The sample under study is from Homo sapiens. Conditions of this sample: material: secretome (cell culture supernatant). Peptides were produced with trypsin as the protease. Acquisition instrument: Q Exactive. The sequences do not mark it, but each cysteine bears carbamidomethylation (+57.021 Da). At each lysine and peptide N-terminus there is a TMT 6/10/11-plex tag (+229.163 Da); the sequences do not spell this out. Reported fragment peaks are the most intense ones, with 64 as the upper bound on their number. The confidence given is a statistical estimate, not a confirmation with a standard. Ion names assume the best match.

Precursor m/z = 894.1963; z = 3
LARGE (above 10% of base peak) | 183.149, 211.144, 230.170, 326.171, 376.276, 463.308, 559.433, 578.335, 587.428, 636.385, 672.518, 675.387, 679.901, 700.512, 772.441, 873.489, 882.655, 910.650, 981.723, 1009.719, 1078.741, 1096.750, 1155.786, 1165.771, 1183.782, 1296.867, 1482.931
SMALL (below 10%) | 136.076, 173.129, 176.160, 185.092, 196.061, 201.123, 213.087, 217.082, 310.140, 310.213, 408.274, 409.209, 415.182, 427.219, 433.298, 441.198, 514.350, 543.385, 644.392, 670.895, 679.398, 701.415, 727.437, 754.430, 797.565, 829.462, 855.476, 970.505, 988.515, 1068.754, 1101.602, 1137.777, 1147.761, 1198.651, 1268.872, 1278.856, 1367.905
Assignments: 772.44 is y5; 463.31 is y2; 675.39 is y4; 700.51 is b2; 587.43 is b1; 910.65 is b4; 1183.78 is b7; 1096.75 is b6; 1009.72 is b5; 230.17 is whole tag; 882.66 is a4; 1165.77 is b7-18; 1482.93 is b10; 873.49 is y6; 672.52 is a2; 326.17 is int(DPL); 183.15 is int(IP-28); 578.34 is y3; 376.28 is y1; 559.43 is a1; 981.72 is a5; 211.14 is int(IP); 1155.79 is a7; 1078.74 is b6-18; 1296.87 is b8; 797.57 is b3; 1278.86 is b8-18; 1367.91 is b9; 988.52 is y7; 1198.65 is y9; 1268.87 is a8; 427.22 is int(PLDT); 754.43 is y5-18; 213.09 is int(DP); 1068.75 is a6; 310.14 is int(PPD); 185.09 is int(DP-28); 970.51 is y7-18; 173.13 is int(SL-28); 201.12 is int(SL); 217.08 is int(DT); 310.21 is int(PIV); 1101.60 is y8; 855.48 is y6-18; 441.20 is int(DPLD)
Top candidate: KIPIVSSLADPLDTPPDSK (0.99)
Modifications: only the fixed ones
Calculated mass: 2679.5667 Da
Bonds covered: 18 of 18
Order taken from the database: none